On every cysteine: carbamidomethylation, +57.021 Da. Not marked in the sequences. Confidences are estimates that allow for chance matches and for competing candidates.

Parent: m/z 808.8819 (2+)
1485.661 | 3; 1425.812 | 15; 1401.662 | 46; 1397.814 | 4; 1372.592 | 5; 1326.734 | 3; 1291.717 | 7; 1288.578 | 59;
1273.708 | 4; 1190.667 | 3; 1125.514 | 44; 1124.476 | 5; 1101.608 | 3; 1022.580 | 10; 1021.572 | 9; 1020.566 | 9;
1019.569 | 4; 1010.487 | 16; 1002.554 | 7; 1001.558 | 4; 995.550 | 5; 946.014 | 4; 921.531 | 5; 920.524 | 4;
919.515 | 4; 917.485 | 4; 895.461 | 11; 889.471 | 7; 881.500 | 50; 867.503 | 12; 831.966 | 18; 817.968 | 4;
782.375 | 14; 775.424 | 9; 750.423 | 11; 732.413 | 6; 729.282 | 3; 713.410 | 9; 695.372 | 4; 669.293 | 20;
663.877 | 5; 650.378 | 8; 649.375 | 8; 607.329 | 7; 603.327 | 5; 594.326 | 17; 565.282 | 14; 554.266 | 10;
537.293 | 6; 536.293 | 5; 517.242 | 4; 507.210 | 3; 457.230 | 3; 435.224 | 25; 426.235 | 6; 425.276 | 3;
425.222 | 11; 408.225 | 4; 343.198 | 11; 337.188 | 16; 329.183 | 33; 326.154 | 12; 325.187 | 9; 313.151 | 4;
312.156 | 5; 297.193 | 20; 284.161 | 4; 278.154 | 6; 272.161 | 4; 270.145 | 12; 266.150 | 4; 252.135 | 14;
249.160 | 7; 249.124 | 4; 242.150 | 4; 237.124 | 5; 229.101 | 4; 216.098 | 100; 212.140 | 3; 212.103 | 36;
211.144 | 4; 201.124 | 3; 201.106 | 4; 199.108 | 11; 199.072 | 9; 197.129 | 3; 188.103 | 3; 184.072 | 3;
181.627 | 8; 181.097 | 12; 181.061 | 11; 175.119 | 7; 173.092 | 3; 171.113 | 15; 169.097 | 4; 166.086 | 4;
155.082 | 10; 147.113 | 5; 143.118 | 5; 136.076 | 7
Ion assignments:
147.113: y_1 +K
278.154: y_2 +M
425.222: y_3 +F
554.266: y_4 +E
669.293: y_5 +D
782.375: y_6 +I
895.461: y_7 +L
1010.487: y_8 +D
1125.514: y_9 +D
1288.578: y_10 +Y
1401.662: y_11 +L
216.098: b_2 +SQ
329.183: b_3 +L
199.072: b_2-NH3
312.156: b_3-NH3
188.103: a_2
457.230: int(DDLI)
507.210: int(LYDD)
136.076: Y immonium
Call: SQLYDDLIDEFMK (prob. 0.99)
Modifications: none
Formula: C72H109N15O25S
Mass error: +3.3 ppm
Intensity explained: 38%
Cleavages seen: 11 of 12
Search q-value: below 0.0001
Organism: Cricetulus griseus
Neutral mass: 1615.749 Da

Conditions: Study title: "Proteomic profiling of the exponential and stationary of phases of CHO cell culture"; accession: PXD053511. Organism: Cricetulus griseus. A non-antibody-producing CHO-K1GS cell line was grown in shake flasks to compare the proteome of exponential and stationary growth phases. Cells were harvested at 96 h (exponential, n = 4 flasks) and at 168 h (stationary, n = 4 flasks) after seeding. Sample details: strain: CHO-K1GS (non-antibody producing); material: cell pellet; medium: CD FortiCHO with 4 mM L-glutamine; treatment: cycloheximide before harvest; dose: 100 µg/ml for 5 min; time: 96 h (exponential phase). The protein sample was treated with trypsin for digestion. The instrument in this experiment was Orbitrap Eclipse; ions were fragmented by HCD.